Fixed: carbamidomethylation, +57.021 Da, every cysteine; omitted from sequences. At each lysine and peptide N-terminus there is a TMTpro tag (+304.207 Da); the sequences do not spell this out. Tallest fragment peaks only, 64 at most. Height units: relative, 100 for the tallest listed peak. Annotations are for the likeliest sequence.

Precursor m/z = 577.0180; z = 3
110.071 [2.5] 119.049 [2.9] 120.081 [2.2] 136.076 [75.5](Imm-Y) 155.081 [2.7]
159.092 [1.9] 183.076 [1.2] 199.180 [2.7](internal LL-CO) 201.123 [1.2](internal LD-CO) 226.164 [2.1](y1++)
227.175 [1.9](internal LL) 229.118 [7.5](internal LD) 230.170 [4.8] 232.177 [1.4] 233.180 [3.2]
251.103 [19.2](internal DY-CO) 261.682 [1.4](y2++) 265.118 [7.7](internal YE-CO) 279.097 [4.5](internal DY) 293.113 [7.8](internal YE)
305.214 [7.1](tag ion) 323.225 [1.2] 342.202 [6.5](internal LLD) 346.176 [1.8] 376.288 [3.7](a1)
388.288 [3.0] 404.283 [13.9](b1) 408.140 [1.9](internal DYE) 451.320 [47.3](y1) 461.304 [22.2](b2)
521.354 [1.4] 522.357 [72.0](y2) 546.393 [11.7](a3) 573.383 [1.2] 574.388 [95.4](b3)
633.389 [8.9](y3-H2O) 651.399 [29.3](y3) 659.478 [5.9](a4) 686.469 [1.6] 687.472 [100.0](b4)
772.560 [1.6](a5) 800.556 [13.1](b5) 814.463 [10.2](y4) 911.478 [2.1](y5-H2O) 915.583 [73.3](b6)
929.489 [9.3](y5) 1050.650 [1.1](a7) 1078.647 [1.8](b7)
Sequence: VGLLLDYEAK
Est. probability: 99%
Formula: C68[13C]14H135N13[15N]4O22
Precursor error: +0.2 ppm
Protein match: SPRY domain-containing protein 4 (Spryd4, Q4FZT8)
Position in protein: 151-160
Protein's organism: Rattus norvegicus
Neutral mass: 1728.032 Da
Order not shown by the fragments: none

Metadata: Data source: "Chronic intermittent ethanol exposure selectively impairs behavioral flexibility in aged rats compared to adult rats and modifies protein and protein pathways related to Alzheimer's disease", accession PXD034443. Organism(s): Rattus norvegicus. Digestion protease: trypsin. The data come from Q Exactive HF.